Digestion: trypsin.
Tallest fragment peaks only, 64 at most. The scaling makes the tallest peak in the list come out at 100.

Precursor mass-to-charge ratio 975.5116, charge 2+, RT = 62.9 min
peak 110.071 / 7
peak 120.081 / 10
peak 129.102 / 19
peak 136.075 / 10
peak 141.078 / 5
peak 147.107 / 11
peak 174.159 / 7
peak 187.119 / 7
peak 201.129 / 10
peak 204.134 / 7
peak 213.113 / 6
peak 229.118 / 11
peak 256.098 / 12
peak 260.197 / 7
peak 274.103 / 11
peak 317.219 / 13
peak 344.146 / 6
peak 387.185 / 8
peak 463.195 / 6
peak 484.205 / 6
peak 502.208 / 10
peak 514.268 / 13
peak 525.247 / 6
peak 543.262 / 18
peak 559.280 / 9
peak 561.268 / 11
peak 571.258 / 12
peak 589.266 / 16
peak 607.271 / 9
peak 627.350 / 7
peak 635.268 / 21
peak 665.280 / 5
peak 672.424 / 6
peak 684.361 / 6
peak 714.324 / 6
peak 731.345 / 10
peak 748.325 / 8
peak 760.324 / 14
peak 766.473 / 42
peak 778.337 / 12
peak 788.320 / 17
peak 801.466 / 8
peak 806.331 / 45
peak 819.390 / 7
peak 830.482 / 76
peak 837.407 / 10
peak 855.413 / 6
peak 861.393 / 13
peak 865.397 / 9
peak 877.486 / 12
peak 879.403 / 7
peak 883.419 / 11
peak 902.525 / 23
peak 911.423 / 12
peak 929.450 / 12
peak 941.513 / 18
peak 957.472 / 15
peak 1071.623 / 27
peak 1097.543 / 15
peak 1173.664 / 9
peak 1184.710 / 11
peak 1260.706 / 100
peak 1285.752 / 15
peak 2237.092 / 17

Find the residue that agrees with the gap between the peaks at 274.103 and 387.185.
Delta = 113.082; match: leucine or isoleucine (L/I) (residue mass 113.084).

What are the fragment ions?
- 204.134: y2
- 317.219: y3
- 830.482: y8
- 1071.623: y10
- 1184.710: y11
- 1285.752: y12
- 274.103: b3
- 387.185: b4
- 502.208: b5
- 665.280: b6
- 879.403: b8
- 129.102: y1-H2O
- 941.513: y9-NH3
- 484.205: b5-H2O
- 748.325: b7-H2O
- 861.393: b8-H2O
- 344.146: internal-DLD
- 514.268: internal-PGM(+15.99)LV
- 627.350: internal-PGM(+15.99)LVL
- 136.075: Y immonium

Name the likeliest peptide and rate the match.
GTDLDYTILQPGM(+15.99)LVLGK (98%)